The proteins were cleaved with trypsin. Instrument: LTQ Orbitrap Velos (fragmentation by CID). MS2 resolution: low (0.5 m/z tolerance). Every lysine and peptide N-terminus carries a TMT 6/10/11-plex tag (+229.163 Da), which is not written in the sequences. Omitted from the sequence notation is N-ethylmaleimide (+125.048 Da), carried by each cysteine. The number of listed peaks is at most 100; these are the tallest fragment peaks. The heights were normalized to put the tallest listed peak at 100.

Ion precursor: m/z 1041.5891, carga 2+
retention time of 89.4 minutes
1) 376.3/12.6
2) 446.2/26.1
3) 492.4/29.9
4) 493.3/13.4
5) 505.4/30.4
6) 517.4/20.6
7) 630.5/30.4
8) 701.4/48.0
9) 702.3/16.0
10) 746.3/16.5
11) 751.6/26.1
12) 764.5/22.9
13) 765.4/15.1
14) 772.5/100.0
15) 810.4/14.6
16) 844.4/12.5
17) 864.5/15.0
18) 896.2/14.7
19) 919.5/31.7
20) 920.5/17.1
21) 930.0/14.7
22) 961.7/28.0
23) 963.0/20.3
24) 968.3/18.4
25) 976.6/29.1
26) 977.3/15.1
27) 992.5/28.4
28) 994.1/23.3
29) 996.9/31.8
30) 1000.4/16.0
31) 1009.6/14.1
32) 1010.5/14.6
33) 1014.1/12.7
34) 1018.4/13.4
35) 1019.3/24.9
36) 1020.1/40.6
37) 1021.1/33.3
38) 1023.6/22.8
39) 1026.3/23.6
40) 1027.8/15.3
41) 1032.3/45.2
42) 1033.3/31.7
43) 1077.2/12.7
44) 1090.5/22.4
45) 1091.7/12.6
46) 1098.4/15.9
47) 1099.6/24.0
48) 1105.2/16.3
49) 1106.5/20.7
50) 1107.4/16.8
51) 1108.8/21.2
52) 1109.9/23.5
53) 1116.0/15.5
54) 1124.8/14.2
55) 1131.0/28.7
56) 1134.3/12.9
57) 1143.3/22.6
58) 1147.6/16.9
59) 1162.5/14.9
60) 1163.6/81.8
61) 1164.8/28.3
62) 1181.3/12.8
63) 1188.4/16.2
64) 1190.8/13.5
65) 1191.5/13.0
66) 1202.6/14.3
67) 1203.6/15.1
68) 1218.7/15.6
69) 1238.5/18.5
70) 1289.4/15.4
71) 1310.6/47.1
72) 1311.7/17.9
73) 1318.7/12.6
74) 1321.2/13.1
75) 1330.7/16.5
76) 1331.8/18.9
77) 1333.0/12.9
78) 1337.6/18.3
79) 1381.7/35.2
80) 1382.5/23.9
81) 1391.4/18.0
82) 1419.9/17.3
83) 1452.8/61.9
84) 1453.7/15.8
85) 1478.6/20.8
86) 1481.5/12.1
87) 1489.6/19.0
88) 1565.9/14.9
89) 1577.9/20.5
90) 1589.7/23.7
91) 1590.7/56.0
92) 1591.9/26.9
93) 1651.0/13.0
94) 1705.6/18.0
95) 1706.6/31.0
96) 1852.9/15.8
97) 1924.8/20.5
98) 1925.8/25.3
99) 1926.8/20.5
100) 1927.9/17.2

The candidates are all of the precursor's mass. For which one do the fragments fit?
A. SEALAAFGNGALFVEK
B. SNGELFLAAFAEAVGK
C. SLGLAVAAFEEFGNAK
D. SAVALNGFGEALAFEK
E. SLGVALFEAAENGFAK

A
Matched b and y ions per candidate: 25 for A, 3 for B, 5 for C, 4 for D and 4 for E.

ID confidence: confident, 99%
Assignments: 376.3 -> y1 | 505.4 -> y2 | 751.6 -> y4 | 864.5 -> y5 | 992.5 -> y7 | 1106.5 -> y8 | 1163.6 -> y9 | 1310.6 -> y10 | 1381.7 -> y11 | 1452.8 -> y12 | 1565.9 -> y13 | 446.2 -> b2 | 517.4 -> b3 | 630.5 -> b4 | 701.4 -> b5 | 772.5 -> b6 | 919.5 -> b7 | 976.6 -> b8 | 1090.5 -> b9 | 1147.6 -> b10 | 1218.7 -> b11 | 1331.8 -> b12 | 1478.6 -> b13 | 1577.9 -> b14 | 1032.3 -> precursor-H2O++ | 702.3 -> b5 isotope | 920.5 -> b7 isotope | 1107.4 -> y8 isotope | 1311.7 -> y10 isotope | 1382.5 -> y11 isotope | 1453.7 -> y12 isotope